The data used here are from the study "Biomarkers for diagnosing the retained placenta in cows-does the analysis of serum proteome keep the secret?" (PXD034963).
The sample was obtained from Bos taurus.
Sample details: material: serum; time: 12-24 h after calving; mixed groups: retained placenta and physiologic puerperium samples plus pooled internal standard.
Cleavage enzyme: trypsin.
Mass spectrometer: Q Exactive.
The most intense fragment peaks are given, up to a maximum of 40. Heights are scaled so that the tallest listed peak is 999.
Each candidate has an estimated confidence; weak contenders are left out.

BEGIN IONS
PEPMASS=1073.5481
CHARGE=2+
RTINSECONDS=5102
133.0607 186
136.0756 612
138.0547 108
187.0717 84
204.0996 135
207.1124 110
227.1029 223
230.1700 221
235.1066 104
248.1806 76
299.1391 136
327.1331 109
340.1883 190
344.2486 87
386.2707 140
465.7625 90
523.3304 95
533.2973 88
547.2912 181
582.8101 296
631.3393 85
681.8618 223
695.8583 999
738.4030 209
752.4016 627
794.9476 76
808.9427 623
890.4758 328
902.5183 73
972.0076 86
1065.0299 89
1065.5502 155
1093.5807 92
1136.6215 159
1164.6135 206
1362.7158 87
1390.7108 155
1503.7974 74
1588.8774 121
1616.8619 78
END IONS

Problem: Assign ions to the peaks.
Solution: 133.0607: y1, 204.0996: y2, 386.2707: b1, 523.3304: b2, 1093.5807: b6, 1164.6135: b7, 582.8101: b7++, 631.3393: b8++, 1390.7108: b9, 695.8583: b9++, 1503.7974: b10, 752.4016: b10++, 808.9427: b11++, 890.4758: b12++, 972.0076: b13++, 187.0717: y2-NH3, 1136.6215: a7, 1362.7158: a9, 1065.0299: precursor-NH3++, 207.1124: internal-YA-CO, 227.1029: internal-PE, 235.1066: internal-YA, 299.1391: internal-YY-CO, 327.1331: internal-YY, 340.1883: internal-PEL, 136.0756: imm(Y), 230.1700: tag ion

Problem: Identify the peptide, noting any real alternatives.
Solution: {"[TMT6plex]-RHPYFYAPELLYYAN": "99%"}

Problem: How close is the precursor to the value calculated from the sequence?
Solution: The error is -3.3 ppm relative to the theoretical m/z of 1073.5516.